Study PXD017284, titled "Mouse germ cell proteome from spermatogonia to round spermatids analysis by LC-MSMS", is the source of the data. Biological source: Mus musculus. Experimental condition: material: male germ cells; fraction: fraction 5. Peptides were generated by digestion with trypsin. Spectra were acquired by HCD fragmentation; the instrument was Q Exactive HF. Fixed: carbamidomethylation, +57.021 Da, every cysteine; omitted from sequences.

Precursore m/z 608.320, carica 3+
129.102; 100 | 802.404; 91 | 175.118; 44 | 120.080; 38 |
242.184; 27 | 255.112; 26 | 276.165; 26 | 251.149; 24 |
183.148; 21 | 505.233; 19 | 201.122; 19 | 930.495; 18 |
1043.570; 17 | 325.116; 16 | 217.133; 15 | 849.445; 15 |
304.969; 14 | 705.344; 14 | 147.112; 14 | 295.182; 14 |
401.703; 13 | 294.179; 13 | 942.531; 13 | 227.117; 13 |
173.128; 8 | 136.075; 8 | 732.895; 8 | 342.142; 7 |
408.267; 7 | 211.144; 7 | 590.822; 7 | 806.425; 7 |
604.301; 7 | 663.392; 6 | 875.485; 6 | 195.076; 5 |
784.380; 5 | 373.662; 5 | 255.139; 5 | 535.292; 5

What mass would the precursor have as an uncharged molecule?
In daltons, 1821.938, from (m/z − 1.00728) × 3.

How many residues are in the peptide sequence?
Peptide length = 16 residues.

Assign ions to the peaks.
120.080 [immonium F]; 173.128 [int. TV-CO]; 175.118 [y1]; 195.076 [b2-NH3]; 201.122 [int. TV]; 242.184 [int. LK]; 251.149 [int. HL]; 342.142 [b3-NH3]; 401.703 [y7^2]; 505.233 [y4]; 590.822 [y10^2]; 604.301 [y5]; 705.344 [y6]; 732.895 [y13^2]; 784.380 [y7-H2O]; 802.404 [y7]; 806.425 [y14^2]; 930.495 [y8]; 1043.570 [y9]

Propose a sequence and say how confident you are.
{"NPFANVHLKPTVTNDR": "99%"}

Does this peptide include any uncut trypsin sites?
No missed cleavages.